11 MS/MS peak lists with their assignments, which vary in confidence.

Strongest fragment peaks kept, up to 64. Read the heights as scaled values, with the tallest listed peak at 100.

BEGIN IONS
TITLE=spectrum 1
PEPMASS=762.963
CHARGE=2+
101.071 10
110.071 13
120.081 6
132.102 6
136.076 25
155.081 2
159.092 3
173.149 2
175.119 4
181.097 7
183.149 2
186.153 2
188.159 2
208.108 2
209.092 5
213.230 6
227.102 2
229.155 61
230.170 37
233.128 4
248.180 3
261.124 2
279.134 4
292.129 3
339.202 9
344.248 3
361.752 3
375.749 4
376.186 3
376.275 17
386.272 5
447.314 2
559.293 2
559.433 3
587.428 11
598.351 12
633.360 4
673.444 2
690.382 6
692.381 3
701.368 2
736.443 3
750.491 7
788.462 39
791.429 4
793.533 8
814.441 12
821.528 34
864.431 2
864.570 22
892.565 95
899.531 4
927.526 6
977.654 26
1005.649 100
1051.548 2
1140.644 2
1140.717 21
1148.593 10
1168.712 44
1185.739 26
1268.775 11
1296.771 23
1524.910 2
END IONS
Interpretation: [TMT6plex]-K[TMT6plex]YAALYQPL (99%)
Theoretical neutral mass: 1523.9117 Da
Intensity explained: 69%
Bonds covered: 8 of 8
From protein: Nucleosome assembly protein 1-like 4 (NAP1L4, Q99733)
Order not shown by the fragments: none
Peak assignments:
132.10 y1+ +L
229.16 y2+ +P
633.36 y5+ +LYQ
587.43 b1+ +[TMT6plex]-K[TMT6plex]
750.49 b2+ +Y
821.53 b3+ +A
892.57 b4+ +A
1005.65 b5+ +L
1168.71 b6+ +Y
1296.77 b7+ +Q
339.20 y3-H2O+
559.43 a1+
793.53 a3+
864.57 a4+
977.65 a5+
1140.72 a6+
1268.78 a7+
1524.91 prec+
292.13 internal YQ
101.07 imm(Q)
136.08 imm(Y)
230.17 tag ion

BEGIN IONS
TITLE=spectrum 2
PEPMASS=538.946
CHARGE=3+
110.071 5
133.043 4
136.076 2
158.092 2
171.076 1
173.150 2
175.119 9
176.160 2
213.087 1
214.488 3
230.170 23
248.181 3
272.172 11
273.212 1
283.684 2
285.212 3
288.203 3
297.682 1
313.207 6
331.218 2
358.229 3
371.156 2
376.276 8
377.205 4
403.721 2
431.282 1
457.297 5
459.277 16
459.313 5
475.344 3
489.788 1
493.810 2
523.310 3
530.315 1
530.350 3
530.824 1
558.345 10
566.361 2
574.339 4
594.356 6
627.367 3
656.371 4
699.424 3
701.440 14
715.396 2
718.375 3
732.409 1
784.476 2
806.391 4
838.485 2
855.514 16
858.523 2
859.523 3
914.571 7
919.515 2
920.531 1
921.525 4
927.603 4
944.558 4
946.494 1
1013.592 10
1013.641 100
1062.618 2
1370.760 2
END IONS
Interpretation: [TMT6plex]-TQVC[Carbamidomethyl]TGTDM[Oxidation]K[TMT6plex] (85%)
Theoretical neutral mass: 1613.8159 Da
Intensity explained: 23%
Bonds covered: 6 of 9
From protein: Receptor tyrosine-protein kinase erbB-2 (ERBB2, P04626)
Order not shown by the fragments: T5-D8
Peak assignments:
376.28 y1+ +K[TMT6plex]
523.31 y2+ +M[Oxidation]
331.22 b1+ +[TMT6plex]-T
459.28 b2+ +Q
558.35 b3+ +V
718.38 b4+ +C[Carbamidomethyl]
459.31 y2-CH4SO+
574.34 y3-CH4SO+
732.41 y5-CH4SO+
431.28 a2+
530.35 a3+
133.04 imm(C(cam))
230.17 tag ion

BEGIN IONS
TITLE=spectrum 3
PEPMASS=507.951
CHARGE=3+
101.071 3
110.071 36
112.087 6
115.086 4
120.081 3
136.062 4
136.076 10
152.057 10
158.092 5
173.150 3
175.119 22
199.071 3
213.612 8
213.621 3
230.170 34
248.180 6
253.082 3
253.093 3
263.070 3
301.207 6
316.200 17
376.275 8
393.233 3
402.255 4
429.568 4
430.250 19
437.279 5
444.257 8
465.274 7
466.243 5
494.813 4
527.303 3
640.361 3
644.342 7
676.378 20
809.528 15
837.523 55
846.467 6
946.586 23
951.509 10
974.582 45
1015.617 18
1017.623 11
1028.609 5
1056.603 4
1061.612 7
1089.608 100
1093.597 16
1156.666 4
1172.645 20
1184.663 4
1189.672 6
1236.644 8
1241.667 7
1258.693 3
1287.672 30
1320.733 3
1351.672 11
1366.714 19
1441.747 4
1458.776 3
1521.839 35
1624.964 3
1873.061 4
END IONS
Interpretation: [TMT6plex]-AEPYRPIQYR (90%)
Theoretical neutral mass: 1520.8303 Da
Intensity explained: 25%
Bonds covered: 7 of 9
From protein: Plakophilin-4 (PKP4, Q99569)
Order not shown by the fragments: Y4-R5, P6-I7
Peak assignments:
175.12 y1+ +R
466.24 y3+ +QY
676.38 y5+ +PI
301.21 b1+ +[TMT6plex]-A
430.25 b2+ +E
527.30 b3+ +P
846.47 b5+ +YR
1056.60 b7+ +PI
1184.66 b8+ +Q
158.09 y1-NH3+
402.26 a2+
1028.61 a7+
1156.67 a8+
1521.84 prec+
101.07 imm(Q)
112.09 imm(R-NH3)
136.08 imm(Y)
230.17 tag ion

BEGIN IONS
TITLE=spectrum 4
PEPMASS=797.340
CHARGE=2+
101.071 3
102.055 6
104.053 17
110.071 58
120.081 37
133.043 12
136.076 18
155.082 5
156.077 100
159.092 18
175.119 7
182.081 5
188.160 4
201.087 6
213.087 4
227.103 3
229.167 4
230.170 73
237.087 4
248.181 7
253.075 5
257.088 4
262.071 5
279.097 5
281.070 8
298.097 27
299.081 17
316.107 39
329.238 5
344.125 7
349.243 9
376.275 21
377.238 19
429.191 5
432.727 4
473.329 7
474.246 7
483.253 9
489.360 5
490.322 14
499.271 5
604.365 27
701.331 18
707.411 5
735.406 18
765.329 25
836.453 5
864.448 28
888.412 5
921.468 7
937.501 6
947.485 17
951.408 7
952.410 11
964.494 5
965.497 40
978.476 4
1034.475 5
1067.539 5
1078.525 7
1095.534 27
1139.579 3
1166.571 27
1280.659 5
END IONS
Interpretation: no peptide assigned

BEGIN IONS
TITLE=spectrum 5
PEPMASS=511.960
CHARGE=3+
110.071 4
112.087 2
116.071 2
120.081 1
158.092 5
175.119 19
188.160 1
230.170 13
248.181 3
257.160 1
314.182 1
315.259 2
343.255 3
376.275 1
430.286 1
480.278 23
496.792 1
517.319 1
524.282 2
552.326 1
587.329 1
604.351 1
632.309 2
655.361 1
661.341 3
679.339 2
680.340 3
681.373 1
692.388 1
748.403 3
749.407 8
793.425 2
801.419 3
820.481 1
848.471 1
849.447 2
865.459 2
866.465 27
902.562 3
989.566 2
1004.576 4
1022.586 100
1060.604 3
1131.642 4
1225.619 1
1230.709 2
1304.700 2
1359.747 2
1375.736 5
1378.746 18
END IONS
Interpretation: [TMT6plex]-SAEDK[TMT6plex]AAVER (80%)
Peak assignments:
175.12 y1+ +R
902.56 y6+
632.31 b4+
989.57 b5+ +K[TMT6plex]
1060.60 b6+ +A
1131.64 b7+ +A
1230.71 b8+ +V
1359.75 b9+ +E
158.09 y1-NH3+
112.09 imm(R-NH3)
230.17 tag ion

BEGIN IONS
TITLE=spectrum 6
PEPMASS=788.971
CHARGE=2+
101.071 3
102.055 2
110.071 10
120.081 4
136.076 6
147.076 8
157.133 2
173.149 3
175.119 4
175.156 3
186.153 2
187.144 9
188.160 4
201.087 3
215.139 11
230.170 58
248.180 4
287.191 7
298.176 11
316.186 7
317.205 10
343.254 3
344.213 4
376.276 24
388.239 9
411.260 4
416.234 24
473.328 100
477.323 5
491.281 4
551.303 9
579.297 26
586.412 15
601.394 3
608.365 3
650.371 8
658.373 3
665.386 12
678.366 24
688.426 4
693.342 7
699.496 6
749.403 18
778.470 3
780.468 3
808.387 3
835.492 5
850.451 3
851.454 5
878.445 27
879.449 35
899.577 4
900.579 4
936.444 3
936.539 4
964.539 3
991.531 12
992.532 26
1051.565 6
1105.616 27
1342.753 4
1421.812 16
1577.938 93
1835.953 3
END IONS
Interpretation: [TMT6plex]-GEYVAEILPK[TMT6plex] (99%)
Theoretical neutral mass: 1575.9278 Da
Intensity explained: 50%
Bonds covered: 9 of 9
From protein: NADH dehydrogenase [ubiquinone] iron-sulfur protein 3, mitochondrial (NDUFS3, O75489)
Order not shown by the fragments: none
Peak assignments:
376.28 y1+ +K[TMT6plex]
473.33 y2+ +P
586.41 y3+ +L
699.50 y4+ +I
899.58 y6+ +AE
287.19 b1+ +[TMT6plex]-G
416.23 b2+ +E
579.30 b3+ +Y
678.37 b4+ +V
749.40 b5+ +A
878.45 b6+ +E
991.53 b7+ +I
388.24 a2+
551.30 a3+
650.37 a4+
850.45 a6+
201.09 internal AE
102.06 imm(E)
136.08 imm(Y)
230.17 tag ion
900.58 y6+ isotope

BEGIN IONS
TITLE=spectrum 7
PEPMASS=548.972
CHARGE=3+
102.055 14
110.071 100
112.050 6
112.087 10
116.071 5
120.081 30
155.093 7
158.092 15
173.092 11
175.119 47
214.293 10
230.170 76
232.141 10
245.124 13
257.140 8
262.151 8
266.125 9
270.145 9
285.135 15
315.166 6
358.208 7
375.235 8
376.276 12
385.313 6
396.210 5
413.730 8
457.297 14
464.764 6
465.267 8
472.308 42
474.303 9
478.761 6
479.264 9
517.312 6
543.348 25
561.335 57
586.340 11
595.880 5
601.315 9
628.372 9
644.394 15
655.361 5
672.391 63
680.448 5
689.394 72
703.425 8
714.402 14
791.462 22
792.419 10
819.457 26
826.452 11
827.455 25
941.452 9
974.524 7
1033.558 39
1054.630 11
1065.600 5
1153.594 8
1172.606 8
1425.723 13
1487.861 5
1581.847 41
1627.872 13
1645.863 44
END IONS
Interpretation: NK[TMT6plex]AEFHQSVISR (99%)
Theoretical neutral mass: 1643.8946 Da
Intensity explained: 64%
Bonds covered: 10 of 11
From protein: Desmoglein-3 (DSG3, P32926)
Order not shown by the fragments: N1-K2
Peak assignments:
175.12 y1+ +R
262.15 y2+ +S
375.24 y3+ +I
474.30 y4+ +V
561.34 y5+ +S
689.39 y6+ +Q
826.45 y7+ +H
413.73 y7++
472.31 b2+ +NK[TMT6plex]
543.35 b3+ +A
672.39 b4+ +E
819.46 b5+ +F
478.76 b6++ +H
158.09 y1-NH3+
245.12 y2-NH3+
358.21 y3-NH3+
655.36 b4-NH3+
1153.59 b8-H2O+
644.39 a4+
791.46 a5+
257.14 internal FH-CO
266.13 internal HQ
285.14 internal FH
315.17 internal QSV
102.06 imm(E)
110.07 imm(H)
112.09 imm(R-NH3)
120.08 imm(F)
230.17 tag ion

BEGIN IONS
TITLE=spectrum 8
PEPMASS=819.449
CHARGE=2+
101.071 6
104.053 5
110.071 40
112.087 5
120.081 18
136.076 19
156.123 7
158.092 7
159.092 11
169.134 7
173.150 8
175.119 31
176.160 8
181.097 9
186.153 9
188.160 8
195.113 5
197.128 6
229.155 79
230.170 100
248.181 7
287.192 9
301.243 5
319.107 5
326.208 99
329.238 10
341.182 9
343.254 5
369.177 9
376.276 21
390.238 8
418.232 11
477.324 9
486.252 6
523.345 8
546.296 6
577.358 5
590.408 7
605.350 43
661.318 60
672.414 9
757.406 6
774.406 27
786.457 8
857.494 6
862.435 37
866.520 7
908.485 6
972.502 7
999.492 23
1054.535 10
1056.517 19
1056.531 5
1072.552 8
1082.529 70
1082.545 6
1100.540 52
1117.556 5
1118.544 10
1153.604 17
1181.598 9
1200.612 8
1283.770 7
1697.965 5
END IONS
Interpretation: [TMT6plex]-VFEPC[Carbamidomethyl]HTVIPPL (99%)
Theoretical neutral mass: 1636.8850 Da
Intensity explained: 55%
Bonds covered: 7 of 11
From protein: Mucin-5AC (MUC5AC, P98088)
Order not shown by the fragments: F2-E3, P4-C5, V8-I9, P11-L12
Peak assignments:
229.16 y2+ +PL
326.21 y3+ +P
329.24 b1+ +[TMT6plex]-V
605.35 b3+ +FE
862.44 b5+ +PC[Carbamidomethyl]
999.49 b6+ +H
1100.54 b7+ +T
1082.53 b7-H2O+
1181.60 b8-H2O+
301.24 a1+
577.36 a3+
1072.55 a7+
195.11 internal PP
110.07 imm(H)
120.08 imm(F)
230.17 tag ion

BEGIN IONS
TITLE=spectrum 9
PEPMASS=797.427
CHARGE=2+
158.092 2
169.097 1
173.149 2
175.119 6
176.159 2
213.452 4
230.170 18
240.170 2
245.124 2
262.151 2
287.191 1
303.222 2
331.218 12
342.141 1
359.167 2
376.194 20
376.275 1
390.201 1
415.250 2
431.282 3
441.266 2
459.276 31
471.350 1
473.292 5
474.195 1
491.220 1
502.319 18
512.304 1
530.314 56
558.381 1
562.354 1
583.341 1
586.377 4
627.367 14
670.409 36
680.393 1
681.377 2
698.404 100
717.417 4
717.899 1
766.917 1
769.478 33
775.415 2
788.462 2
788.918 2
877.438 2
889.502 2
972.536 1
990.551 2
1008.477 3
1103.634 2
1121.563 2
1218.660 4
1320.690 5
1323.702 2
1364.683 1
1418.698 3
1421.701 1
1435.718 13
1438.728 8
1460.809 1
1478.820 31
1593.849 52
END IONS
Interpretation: DK[TMT6plex]IMATTIDNSR (99%)
Theoretical neutral mass: 1592.8395 Da
Intensity explained: 31%
Bonds covered: 10 of 11
From protein: Keratin, type I cytoskeletal 15 (KRT15, P19012)
Order not shown by the fragments: A5-T6
Peak assignments:
175.12 y1+ +R
262.15 y2+ +S
376.19 y3+ +N
491.22 y4+ +D
877.44 y8+
1008.48 y9+ +M
1121.56 y10+ +I
1478.82 y11+ +K[TMT6plex]
473.29 b2+ +DK[TMT6plex]
586.38 b3+ +I
717.42 b4+ +M
889.50 b6+ +AT
990.55 b7+ +T
1103.63 b8+ +I
1218.66 b9+ +D
158.09 y1-NH3+
245.12 y2-NH3+
359.17 y3-NH3+
474.20 y4-NH3+
1460.81 y11-H2O+
972.54 b7-H2O+
558.38 a3+
788.92 prec-NH3++
1593.85 prec+
230.17 tag ion

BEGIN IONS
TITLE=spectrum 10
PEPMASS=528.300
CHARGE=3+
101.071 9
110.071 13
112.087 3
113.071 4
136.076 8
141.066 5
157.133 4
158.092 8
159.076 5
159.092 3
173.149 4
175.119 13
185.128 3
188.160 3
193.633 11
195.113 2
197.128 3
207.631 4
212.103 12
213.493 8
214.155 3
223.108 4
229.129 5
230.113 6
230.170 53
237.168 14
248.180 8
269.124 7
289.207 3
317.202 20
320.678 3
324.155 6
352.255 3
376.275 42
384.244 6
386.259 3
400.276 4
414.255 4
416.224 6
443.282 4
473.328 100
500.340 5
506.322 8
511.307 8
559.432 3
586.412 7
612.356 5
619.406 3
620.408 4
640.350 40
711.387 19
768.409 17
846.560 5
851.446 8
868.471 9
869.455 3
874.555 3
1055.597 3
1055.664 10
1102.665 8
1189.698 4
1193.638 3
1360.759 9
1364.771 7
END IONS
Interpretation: [TMT6plex]-SPPETPQSGPK[TMT6plex] (95%)
Theoretical neutral mass: 1581.8768 Da
Intensity explained: 50%
Bonds covered: 6 of 10
From protein: Inactive tyrosine-protein kinase PEAK1 (PEAK1, Q9H792)
Order not shown by the fragments: T5-G9
Peak assignments:
376.28 y1+ +K[TMT6plex]
473.33 y2+ +P
237.17 y2++
317.20 b1+ +[TMT6plex]-S
414.26 b2+ +P
511.31 b3+ +P
640.35 b4+ +E
289.21 a1+
386.26 a2+
612.36 a4+
324.16 internal PPE
101.07 imm(Q)
230.17 tag ion

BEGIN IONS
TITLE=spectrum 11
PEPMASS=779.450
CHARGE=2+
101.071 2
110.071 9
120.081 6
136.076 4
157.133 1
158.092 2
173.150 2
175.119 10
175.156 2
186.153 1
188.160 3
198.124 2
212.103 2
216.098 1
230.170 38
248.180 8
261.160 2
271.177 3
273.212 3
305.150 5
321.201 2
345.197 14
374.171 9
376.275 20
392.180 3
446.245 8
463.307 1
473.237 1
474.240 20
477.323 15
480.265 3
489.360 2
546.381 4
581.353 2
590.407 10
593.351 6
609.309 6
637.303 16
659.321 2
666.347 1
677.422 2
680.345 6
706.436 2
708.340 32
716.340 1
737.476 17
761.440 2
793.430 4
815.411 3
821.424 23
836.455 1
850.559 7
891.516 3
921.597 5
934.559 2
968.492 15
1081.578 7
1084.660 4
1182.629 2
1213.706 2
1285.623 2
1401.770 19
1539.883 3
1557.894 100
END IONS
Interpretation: [TMT6plex]-DEYAIFLTK[TMT6plex] (99%)
Theoretical neutral mass: 1556.8856 Da
Intensity explained: 74%
Bonds covered: 8 of 8
From protein: Protein AMBP (AMBP, P02760)
Order not shown by the fragments: none
Peak assignments:
376.28 y1+ +K[TMT6plex]
477.32 y2+ +T
590.41 y3+ +L
737.48 y4+ +F
850.56 y5+ +I
921.60 y6+ +A
1084.66 y7+ +Y
1213.71 y8+ +E
345.20 b1+ +[TMT6plex]-D
474.24 b2+ +E
637.30 b3+ +Y
708.34 b4+ +A
821.42 b5+ +I
968.49 b6+ +F
1081.58 b7+ +L
1182.63 b8+ +T
446.25 a2+
609.31 a3+
680.35 a4+
793.43 a5+
1557.89 prec+
261.16 internal IF
120.08 imm(F)
136.08 imm(Y)
230.17 tag ion

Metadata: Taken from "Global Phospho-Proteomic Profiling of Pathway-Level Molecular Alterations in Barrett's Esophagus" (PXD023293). The biological material was derived from Homo sapiens. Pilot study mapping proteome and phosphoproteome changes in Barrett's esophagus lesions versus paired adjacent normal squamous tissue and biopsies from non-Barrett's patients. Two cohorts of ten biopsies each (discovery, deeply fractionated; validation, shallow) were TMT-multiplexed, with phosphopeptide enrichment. Digestion of the proteins employed trypsin. The experiment used Q Exactive HF-X as its mass spectrometer. Note that fragments of known charge are reported as if singly charged.